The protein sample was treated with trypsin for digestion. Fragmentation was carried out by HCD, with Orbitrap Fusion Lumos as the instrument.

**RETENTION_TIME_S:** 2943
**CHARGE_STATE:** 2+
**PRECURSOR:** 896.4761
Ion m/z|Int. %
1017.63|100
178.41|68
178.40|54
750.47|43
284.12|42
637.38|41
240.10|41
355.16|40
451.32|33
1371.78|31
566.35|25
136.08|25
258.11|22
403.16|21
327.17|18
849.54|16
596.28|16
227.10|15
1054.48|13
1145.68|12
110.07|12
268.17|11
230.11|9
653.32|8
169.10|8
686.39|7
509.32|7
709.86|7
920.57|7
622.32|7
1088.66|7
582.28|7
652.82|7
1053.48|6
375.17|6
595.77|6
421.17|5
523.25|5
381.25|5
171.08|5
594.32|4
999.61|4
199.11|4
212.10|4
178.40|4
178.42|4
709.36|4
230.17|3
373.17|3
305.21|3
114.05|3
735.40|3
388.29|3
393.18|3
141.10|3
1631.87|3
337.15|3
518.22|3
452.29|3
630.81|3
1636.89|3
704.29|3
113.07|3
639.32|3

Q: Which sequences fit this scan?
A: [Acetyl]-AGSYPEGAPAVLADK[TMTpro]
Confidence: firm

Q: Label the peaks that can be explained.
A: 114.05 = b1; 136.08 = immonium Y; 141.10 = int AP-CO; 169.10 = int AP; 171.08 = b2; 199.11 = int PE-CO; 227.10 = int PE; 230.11 = a3; 240.10 = b3-H2O; 258.11 = b3; 268.17 = int PAV; 284.12 = int PEG; 305.21 = whole tag; 355.16 = int PEGA; 381.25 = int PAVL; 393.18 = a4; 403.16 = b4-H2O; 421.17 = b4; 451.32 = y1; 452.29 = int PAVLA; 509.32 = y7²⁺; 518.22 = b5; 523.25 = int PEGAPA; 566.35 = y2; 637.38 = y3; 686.39 = y11²⁺; 704.29 = b7; 750.47 = y4; 849.54 = y5; 920.57 = y6; 999.61 = y7-H2O; 1017.63 = y7; 1088.66 = y8; 1145.68 = y9; 1371.78 = y11